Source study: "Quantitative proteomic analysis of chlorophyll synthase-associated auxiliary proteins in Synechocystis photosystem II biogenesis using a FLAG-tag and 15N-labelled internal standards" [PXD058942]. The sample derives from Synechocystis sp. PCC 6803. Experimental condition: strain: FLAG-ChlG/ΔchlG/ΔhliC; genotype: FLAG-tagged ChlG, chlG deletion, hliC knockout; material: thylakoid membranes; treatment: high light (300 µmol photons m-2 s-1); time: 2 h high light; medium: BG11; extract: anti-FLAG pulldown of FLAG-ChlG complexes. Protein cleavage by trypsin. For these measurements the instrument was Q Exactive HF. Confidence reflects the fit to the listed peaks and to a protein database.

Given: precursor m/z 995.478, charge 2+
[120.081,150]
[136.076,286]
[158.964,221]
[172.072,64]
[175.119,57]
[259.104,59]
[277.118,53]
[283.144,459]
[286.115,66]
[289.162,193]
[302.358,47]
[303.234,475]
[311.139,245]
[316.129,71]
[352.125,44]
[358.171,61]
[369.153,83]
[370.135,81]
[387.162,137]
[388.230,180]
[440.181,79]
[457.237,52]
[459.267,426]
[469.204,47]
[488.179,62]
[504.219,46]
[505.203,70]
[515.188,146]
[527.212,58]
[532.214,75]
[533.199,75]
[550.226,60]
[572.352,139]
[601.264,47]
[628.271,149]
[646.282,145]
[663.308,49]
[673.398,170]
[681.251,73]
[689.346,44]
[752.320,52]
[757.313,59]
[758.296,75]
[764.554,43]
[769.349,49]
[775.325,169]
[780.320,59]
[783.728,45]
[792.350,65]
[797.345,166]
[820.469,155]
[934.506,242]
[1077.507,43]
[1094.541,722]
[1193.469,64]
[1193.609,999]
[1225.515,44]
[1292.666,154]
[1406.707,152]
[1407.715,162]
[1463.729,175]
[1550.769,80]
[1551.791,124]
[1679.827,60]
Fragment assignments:
y1 175.119
y2 289.162
y3 388.230
y4 459.267
y5 572.352
y6 673.398
y7 820.469
y8 934.506
y9 1094.541
y10 1193.609
y11 1292.666
y12 1406.707
y13 1463.729
y14 1550.769
y15 1679.827
b2 311.139
b3 440.181
b4 527.212
b7 797.345
y9-NH3 1077.507
b6-NH3 681.251
b7-NH3 780.320
a2 283.144
a7 769.349
int GN 172.072
int SGN 259.104
int FE 277.118
int SGNV 358.171
imm. F 120.081
imm. Y 136.076
y12 iso1 1407.715
Peptide: YFESGNVVC[Carbamidomethyl]NFTLAVNR
Estimated confidence: very high
Also possible: none
Monoisotopic mass: 1988.9414 Da | Explained intensity: 66% | Backbone bonds with an ion: 15 of 16 | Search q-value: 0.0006 | Protein match: Single-stranded DNA-binding protein 1 (ssb, Q55499) | Order not shown by the fragments: Y1-F2